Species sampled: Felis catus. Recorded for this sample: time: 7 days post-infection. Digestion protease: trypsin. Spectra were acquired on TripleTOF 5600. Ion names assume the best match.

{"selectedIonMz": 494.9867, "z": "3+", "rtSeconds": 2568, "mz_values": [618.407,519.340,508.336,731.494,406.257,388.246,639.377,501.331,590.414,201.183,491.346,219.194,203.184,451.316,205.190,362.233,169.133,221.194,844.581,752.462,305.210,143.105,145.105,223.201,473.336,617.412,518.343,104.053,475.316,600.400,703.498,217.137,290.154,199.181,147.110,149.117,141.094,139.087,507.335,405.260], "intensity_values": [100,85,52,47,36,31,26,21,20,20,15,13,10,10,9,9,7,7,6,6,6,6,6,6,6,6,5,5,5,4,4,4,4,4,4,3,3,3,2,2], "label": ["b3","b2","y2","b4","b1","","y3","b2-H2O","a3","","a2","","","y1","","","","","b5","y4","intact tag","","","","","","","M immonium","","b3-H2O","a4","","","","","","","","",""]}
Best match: (+304.21)-TLVLLMGK(+304.21)
Confidence: very high
PTMs: an iTRAQ 8-plex tag on the N-terminus and an iTRAQ 8-plex tag on K8 | Calculated monoisotopic mass: 1481.9465 Da | Intensity explained: 72% | Cleavages seen: 7 of 7 | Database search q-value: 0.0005 | Order taken from the database: none